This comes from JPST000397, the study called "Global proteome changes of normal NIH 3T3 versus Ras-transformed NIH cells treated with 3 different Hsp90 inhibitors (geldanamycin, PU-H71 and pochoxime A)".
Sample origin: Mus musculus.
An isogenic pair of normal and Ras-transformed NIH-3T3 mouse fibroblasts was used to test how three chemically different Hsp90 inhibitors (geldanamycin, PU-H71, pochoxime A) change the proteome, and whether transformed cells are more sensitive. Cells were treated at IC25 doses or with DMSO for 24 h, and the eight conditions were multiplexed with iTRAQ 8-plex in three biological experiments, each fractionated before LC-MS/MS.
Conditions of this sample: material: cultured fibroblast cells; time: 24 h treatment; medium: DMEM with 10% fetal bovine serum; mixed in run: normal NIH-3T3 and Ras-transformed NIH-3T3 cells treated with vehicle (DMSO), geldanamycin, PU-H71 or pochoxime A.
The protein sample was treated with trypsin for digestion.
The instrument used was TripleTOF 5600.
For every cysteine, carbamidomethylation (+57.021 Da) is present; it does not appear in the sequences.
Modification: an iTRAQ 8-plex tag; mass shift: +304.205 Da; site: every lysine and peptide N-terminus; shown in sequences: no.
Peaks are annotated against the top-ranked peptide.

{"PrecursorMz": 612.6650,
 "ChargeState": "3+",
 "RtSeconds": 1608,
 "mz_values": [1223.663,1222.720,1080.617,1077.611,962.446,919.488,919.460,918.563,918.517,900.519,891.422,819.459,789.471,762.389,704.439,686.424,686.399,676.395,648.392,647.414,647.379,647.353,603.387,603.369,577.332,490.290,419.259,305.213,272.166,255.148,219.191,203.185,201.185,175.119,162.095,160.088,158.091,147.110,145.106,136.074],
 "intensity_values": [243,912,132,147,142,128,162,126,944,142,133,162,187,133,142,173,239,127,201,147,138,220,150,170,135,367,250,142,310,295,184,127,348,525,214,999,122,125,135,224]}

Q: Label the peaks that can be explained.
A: y1-NH3 158.091; y1 175.119; intact tag 305.213; b1 419.259; b2 490.290; b3 603.369; y6 647.353; b4-H2O 686.424; y7 762.389; y8 891.422; y9 962.446

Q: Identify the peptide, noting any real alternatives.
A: NALTVAAEDSGVQTR [0.99]